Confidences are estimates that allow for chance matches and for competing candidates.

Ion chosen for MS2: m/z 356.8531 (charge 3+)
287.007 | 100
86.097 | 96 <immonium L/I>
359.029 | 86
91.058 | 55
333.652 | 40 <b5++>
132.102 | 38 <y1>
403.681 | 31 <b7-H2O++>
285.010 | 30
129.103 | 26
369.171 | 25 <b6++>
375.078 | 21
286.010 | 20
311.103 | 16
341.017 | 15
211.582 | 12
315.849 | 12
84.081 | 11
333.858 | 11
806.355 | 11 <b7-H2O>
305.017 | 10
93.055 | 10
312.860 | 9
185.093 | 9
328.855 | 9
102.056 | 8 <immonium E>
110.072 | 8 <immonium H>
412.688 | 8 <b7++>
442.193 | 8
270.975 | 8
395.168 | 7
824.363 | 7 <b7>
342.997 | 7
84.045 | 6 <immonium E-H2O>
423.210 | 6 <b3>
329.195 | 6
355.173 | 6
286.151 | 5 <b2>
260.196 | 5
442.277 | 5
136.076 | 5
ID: REHENASIL
Match confidence: almost certain
Competing matches: none found
Molecular formula: C44H73N15O16
Monoisotopic mass: 1067.5360 Da
Mass error: +1.4 ppm
Intensity explained: 36%
Organism: Homo sapiens
Measured neutral mass: 1067.537 Da
Stretches of unproven order: R1-E2, E4-N5

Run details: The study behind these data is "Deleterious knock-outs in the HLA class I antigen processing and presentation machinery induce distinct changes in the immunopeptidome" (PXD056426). Origin (species): Homo sapiens. Sample conditions: strain: HAP1; material: cultured cells; extract: HLA class I immunopeptides (W6/32 immunoprecipitation). Digestion protocol: none (no protease). The measurements used Q Exactive HF as the mass spectrometer and HCD for fragmentation.